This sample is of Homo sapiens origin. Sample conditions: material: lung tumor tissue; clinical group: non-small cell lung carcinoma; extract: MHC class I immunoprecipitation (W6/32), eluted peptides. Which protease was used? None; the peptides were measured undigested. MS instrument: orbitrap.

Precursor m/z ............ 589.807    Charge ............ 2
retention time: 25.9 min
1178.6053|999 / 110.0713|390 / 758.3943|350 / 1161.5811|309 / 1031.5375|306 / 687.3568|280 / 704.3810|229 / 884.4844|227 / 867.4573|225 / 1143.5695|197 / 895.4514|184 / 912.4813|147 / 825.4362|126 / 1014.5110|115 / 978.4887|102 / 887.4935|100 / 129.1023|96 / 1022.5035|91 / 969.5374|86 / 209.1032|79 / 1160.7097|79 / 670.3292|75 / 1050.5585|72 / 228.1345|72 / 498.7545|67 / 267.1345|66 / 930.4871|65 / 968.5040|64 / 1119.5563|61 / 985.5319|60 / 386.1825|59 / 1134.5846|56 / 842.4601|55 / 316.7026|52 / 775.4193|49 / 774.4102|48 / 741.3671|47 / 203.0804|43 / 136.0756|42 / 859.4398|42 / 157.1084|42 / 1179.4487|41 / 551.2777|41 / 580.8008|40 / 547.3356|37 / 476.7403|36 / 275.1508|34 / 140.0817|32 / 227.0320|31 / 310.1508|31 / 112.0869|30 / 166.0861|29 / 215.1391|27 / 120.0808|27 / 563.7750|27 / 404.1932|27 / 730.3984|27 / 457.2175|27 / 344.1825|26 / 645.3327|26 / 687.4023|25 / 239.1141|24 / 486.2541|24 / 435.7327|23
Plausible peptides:
#1 RYIRDAHTF - near certain, 99%
Molecular formula: C53H79N17O14
Explained intensity: 53%
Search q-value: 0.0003
From protein: Rho GTPase-activating protein 35 (ARHGAP35, Q9NRY4)
Position in protein: 208-216
Protein's organism: Homo sapiens
Measured neutral mass: 1177.599 Da
Interpreted peaks:
- 166.0861: y1
- 267.1345: y2
- 404.1932: y3
- 859.4398: y7
- 1022.5035: y8
- 704.3810: b5
- 775.4193: b6
- 912.4813: b7
- 386.1825: y3-H2O
- 457.2175: y4-H2O
- 687.3568: b5-NH3
- 344.1825: b5-NH3^2
- 758.3943: b6-NH3
- 895.4514: b7-NH3
- 498.7545: b8-NH3^2
- 884.4844: a7
- 580.8008: precursor-H2O^2
- 1178.6053: precursor
- 310.1508: int. AHT
- 110.0713: Imm-H
- 112.0869: Imm-R-NH3
- 120.0808: Imm-F
- 136.0756: Imm-Y